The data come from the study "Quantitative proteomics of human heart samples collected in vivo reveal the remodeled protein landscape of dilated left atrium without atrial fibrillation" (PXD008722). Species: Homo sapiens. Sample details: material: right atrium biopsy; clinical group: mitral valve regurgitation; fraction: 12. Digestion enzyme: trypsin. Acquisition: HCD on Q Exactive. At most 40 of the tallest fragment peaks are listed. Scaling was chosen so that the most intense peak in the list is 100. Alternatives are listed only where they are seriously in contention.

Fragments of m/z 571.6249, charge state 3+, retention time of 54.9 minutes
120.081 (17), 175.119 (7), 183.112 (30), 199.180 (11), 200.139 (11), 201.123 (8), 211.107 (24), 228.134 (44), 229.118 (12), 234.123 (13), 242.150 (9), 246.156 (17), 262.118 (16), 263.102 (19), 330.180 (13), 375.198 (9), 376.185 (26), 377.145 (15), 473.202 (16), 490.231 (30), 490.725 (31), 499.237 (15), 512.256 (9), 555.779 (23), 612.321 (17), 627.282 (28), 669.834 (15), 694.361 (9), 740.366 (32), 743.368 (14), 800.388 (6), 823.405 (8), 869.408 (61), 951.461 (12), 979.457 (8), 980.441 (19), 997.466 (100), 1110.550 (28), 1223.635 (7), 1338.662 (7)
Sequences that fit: {"LNFDLIQELS[Formyl]HEAR": "strong, 90%"}
Molecular formula: C75H117N21O25 | Mass error: -0.0 ppm | Share of listed intensity explained: 90% | Protein's organism: Homo sapiens | Observed mass: 1711.853 Da | Order not shown by the fragments: none
Fragment assignments: immonium F at 120.081; y1 at 175.119; a2 at 200.139; int DL-CO at 201.123; b2-NH3 at 211.107; b2 at 228.134; int DL at 229.118; int NF-CO at 234.123; int IQ at 242.150; y2 at 246.156; int NF at 262.118; int FD at 263.102; b3 at 375.198; int FDL at 376.185; int NFD at 377.145; b4-NH3 at 473.202; b4 at 490.231; y8-NH3^2 at 490.725; y8^2 at 499.237; y4 at 512.256; y9^2 at 555.779; y10^2 at 612.321; y5 at 627.282; b11^2 at 669.834; y6 at 740.366; y12^2 at 743.368; y13^2 at 800.388; y7 at 869.408; y8-H2O at 979.457; y8-NH3 at 980.441; y8 at 997.466; y9 at 1110.550; y10 at 1223.635; b11 at 1338.662